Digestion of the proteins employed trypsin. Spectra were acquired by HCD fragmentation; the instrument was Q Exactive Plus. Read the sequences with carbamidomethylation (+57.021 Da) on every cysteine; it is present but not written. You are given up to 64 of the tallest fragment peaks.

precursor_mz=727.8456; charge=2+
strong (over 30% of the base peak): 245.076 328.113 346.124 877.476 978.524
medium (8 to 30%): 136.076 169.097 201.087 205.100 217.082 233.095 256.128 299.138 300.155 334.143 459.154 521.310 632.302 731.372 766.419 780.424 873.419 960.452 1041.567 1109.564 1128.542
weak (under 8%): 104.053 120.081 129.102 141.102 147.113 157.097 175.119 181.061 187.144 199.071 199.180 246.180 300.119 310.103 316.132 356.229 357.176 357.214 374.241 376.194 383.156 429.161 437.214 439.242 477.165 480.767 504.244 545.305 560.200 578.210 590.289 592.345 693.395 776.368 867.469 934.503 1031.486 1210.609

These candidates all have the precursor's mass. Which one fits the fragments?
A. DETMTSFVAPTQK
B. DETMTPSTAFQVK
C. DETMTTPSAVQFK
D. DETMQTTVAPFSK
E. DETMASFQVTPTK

Answer: B
Counting the matched b and y ions gives 10 for A, 16 for B, 12 for C, 7 for D and 7 for E.

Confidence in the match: very high, 99%
Ion assignments:
mz,ion
104.053,imm. M
120.081,imm. F
129.102,y(1)-H2O
147.113,y(1)
205.100,int. TM-CO
217.082,a(2)
233.095,int. TM
245.076,b(2)
246.180,y(2)
316.132,int. TMT-H2O
328.113,b(3)-H2O
334.143,int. TMT
346.124,b(3)
356.229,y(3)-H2O
357.176,int. PSTA
357.214,y(3)-NH3
374.241,y(3)
439.242,y(8)^2
459.154,b(4)-H2O
477.165,b(4)
504.244,int. PSTAF
521.310,y(4)
560.200,b(5)-H2O
578.210,b(5)
592.345,y(5)
632.302,int. PSTAFQ
693.395,y(6)
780.424,y(7)
877.476,y(8)
978.524,y(9)
1109.564,y(10)
1210.609,y(11)